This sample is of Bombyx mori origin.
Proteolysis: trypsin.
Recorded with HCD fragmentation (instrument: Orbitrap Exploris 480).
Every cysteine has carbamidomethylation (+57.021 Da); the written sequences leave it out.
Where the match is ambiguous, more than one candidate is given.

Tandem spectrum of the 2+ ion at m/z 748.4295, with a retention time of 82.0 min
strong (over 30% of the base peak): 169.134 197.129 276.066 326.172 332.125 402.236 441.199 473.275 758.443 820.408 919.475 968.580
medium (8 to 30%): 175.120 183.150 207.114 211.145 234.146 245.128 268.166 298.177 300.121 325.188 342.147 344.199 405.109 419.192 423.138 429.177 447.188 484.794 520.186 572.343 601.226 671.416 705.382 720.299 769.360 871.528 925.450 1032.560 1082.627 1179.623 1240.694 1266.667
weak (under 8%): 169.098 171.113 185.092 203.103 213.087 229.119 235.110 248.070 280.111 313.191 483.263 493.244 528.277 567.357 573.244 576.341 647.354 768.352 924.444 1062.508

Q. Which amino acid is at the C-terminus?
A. The residue is lysine (K).

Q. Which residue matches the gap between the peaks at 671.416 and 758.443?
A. Gap 87.027: serine (S), residue mass 87.032.

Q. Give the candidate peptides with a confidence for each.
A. AALGTNPLSVVAPASK (99%)

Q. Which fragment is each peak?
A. y2 = 234.146, y4 = 402.236, y5 = 473.275, y6 = 572.343, y7 = 671.416, y8 = 758.443, y9 = 871.528, y10 = 968.580, y10^2 = 484.794, y11 = 1082.627, y13 = 1240.694, b4 = 313.191, b6 = 528.277, VAP internal = 268.166, PLS internal = 298.177, NPL internal = 325.188, PLSVVA internal = 567.357
Apparently also in the isolation window: ETSFLVDEATASVK/2 at m/z 748.88, with y6 = 576.341, y7 = 705.382, y8 = 820.408, y9 = 919.475, y10 = 1032.560, y11 = 1179.623, y12 = 1266.667